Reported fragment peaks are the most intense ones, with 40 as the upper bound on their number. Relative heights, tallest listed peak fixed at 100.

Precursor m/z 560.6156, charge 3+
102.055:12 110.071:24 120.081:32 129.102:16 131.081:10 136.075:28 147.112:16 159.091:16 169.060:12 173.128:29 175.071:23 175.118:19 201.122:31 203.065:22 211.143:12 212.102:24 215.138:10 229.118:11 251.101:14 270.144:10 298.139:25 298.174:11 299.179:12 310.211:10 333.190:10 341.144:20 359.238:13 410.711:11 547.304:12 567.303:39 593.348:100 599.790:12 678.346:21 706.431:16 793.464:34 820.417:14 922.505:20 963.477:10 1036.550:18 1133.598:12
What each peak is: 175.118 [y1]; 359.238 [y3]; 593.348 [y5]; 706.431 [y6]; 793.464 [y7]; 922.505 [y8]; 1036.550 [y9]; 1133.598 [y10]; 567.303 [y10^2+]; 203.065 [b2]; 298.139 [b3-H2O]; 175.071 [a2]; 173.128 [int. SL-CO]; 201.122 [int. SL]; 211.143 [int. LP]; 212.102 [int. PN]; 298.174 [int. SLP]; 341.144 [int. PNE]; 102.055 [imm. E]; 110.071 [imm. H]
Best match: DSLSGSPNESLPHALR (near certain)
Modified residues: none; Explained intensity: 64%; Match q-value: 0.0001; Stretches of unproven order: D1-S2, L3-S6, P12-H13, A14-L15

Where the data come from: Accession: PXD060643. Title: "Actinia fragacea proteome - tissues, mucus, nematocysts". Origin (species): Actinia fragacea. Conditions of this sample: extract: SDT buffer protein extract, trypsin digest. The protease used was trypsin. Data were collected with HCD fragmentation on Q Exactive HF.